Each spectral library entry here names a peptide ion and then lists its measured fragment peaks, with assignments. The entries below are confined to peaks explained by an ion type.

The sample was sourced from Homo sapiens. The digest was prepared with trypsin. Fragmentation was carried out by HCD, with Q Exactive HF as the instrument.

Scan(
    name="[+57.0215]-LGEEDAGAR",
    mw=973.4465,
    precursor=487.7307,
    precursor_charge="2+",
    peakList={804.349: (169, "y8"), 747.328: (76, "y7"), 618.284: (77, "y6"), 374.215: (172, "y4"), 357.181: (17, "b3"), 303.177: (67, "y3"), 286.150: (30, "y3-NH3"), 228.134: (89, "b2"), 200.140: (45, "a2"), 175.119: (183, "y1"), 158.093: (28, "y1-NH3"), 157.109: (11, "y1-H2O"), 143.118: (1000, "a1"), 129.113: (15, "Imm-R"), 112.087: (42, "Imm-R-NH3"), 102.055: (126, "Imm-E"), 86.097: (359, "Imm-L/I"), 84.045: (153, "Imm-E-H2O")}
)
Reliability: 90%

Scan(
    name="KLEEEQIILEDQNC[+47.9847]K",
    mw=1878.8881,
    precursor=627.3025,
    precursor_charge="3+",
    peakList={1010.454: (73, "y8"), 983.539: (306, "b8"), 897.357: (423, "y7"), 870.457: (1000, "b7"), 842.457: (165, "a7"), 766.267: (188, "y6-H2O"), 757.372: (786, "b6"), 740.352: (160, "b6-NH3"), 739.362: (51, "b6-H2O"), 655.236: (466, "y5"), 629.309: (235, "b5"), 611.298: (91, "b5-H2O"), 540.210: (65, "y4"), 523.182: (131, "y4-NH3"), 500.271: (48, "b4"), 412.150: (324, "y3"), 395.122: (86, "y3-NH3"), 353.219: (70, "b3-H2O"), 298.106: (161, "y2"), 244.091: (46, "int. DQ"), 243.134: (86, "int. LE"), 227.175: (44, "int. II"), 215.139: (83, "int. LE-CO"), 199.181: (199, "int. II-CO"), 147.113: (243, "y1"), 130.087: (77, "y1-NH3")}
)
Reliability: 90%

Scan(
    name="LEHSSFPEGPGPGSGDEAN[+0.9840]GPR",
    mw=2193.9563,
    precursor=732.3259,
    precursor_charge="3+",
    peakList={1120.493: (44, "b11-H2O"), 1114.478: (139, "y12"), 1057.456: (261, "y11"), 984.442: (113, "b9"), 960.402: (232, "y10"), 942.397: (46, "y10-H2O"), 927.410: (42, "b8"), 903.385: (179, "y9"), 816.344: (237, "y8"), 701.327: (249, "b6"), 683.317: (256, "b6-H2O"), 673.330: (85, "a6"), 644.297: (157, "y6"), 606.265: (52, "y13²⁺"), 554.257: (67, "b5"), 536.247: (76, "b5-H2O"), 535.253: (43, "int. PEGPGP"), 529.228: (80, "y11²⁺"), 515.249: (136, "y5"), 467.219: (41, "b4"), 444.219: (136, "y4"), 414.159: (50, "int. PGSGD"), 380.193: (82, "b3"), 362.181: (46, "b3-H2O"), 329.193: (1000, "y3"), 312.166: (42, "y3-NH3"), 284.124: (78, "int. PEG"), 255.144: (51, "y2-NH3"), 227.102: (67, "int. PE"), 225.098: (78, "int. HS"), 212.103: (64, "int. GPG"), 175.119: (140, "y1"), 155.081: (201, "int. GP")}
)
Reliability: 99%

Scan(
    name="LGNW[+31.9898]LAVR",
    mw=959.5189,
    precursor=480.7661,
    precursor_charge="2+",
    peakList={847.442: (116, "y7"), 830.416: (27, "y7-NH3"), 790.417: (48, "y6"), 676.367: (29, "y5"), 659.347: (48, "y5-NH3"), 458.309: (83, "y4"), 390.139: (28, "int. GNW[+31.9898]"), 345.224: (80, "y3"), 285.155: (20, "b3"), 274.185: (33, "y2"), 175.119: (190, "y1"), 171.113: (74, "b2"), 159.091: (36, "Imm-W"), 158.093: (23, "y1-NH3"), 143.118: (102, "a2"), 87.056: (47, "Imm-N"), 86.097: (1000, "Imm-L/I"), 72.081: (225, "Imm-V")}
)
Reliability: 90%